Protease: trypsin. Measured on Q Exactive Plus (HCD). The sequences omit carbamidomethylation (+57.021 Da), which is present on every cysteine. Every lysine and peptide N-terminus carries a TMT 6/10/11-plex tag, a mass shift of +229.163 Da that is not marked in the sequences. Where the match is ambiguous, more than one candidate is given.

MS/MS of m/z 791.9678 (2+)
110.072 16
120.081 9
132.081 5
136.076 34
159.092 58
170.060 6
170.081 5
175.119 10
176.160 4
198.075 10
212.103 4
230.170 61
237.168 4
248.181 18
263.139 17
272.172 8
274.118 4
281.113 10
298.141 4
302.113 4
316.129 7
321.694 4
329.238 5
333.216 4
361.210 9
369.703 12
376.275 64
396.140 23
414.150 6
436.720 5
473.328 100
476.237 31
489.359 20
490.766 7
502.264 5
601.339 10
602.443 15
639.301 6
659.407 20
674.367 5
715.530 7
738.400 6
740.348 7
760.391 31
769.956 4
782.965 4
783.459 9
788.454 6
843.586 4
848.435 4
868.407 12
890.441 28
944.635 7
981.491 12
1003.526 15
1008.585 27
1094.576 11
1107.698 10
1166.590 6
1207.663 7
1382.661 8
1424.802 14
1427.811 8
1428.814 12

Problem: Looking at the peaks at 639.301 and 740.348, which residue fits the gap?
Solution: The gap is 101.047, which matches threonine (T), residue mass 101.048.

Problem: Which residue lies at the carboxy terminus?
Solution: Lysine, symbol K.

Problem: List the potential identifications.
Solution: MDYTQILLK
Conf.: 99%
Next best: none close

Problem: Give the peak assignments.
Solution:
y1 376.275
y2 489.359
y3 602.443
y4 715.530
y5 843.586
y6 944.635
y7 1107.698
b1 361.210
b2 476.237
b3 639.301
b4 740.348
b5 868.407
b6 981.491
b7 1094.576
b8 1207.663
a1 333.216
prec-H2O²⁺ 782.965
prec-NH3²⁺ 783.459
Imm-Y 136.076
whole tag 230.170

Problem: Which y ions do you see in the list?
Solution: y1, y2, y3, y4, y5, y6 and y7.

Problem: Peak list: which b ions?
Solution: b1, b2, b3, b4, b5, b6, b7 and b8.